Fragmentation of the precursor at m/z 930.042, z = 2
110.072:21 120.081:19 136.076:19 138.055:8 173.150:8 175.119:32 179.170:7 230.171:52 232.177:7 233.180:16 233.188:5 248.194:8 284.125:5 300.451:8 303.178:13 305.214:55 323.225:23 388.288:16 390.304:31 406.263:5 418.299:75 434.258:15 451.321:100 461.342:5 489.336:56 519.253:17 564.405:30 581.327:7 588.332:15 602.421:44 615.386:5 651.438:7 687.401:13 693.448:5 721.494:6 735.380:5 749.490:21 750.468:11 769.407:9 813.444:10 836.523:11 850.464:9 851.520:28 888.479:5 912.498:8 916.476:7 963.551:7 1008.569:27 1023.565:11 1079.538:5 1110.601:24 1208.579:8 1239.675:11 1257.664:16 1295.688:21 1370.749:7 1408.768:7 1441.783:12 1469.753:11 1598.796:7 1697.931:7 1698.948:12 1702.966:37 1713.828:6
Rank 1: [TMTpro]-LALFSGDTGEIK[TMTpro]
Conf.: 99%
Modifications: a TMTpro tag on the N-terminus and a TMTpro tag on K12; Chemical formula: C72[13C]14H141N15[15N]4O25; Theoretical neutral mass: 1858.0697 Da; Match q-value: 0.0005; Protein match: RuvB-like 2 (RUVBL2, Q9Y230); Protein's organism: Homo sapiens; Specificity: one end was not made by the enzyme
Fragment matches: 120.081 is immonium F | 305.214 is intact tag | 390.304 is a1 | 418.299 is b1 | 451.321 is y1 | 461.342 is a2 | 489.336 is b2 | 564.405 is y2 | 602.421 is b3 | 693.448 is y3 | 721.494 is a4 | 749.490 is b4 | 750.468 is y4 | 836.523 is b5 | 851.520 is y5 | 1008.569 is b7 | 1023.565 is y7 | 1110.601 is y8 | 1257.664 is y9 | 1295.688 is b10 | 1370.749 is y10 | 1408.768 is b11 | 1441.783 is y11

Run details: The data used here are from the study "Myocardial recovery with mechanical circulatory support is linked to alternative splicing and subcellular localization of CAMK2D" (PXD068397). Material from Homo sapiens was analysed. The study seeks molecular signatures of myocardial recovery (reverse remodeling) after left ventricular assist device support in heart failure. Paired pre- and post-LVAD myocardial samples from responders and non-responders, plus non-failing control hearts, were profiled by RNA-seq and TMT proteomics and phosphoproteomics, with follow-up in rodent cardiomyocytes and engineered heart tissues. Cleaved with trypsin. Acquisition was done on Q Exactive HF-X. The peak lists were processed by MaxQuant, which moves fragments of known charge to their 1+ m/z.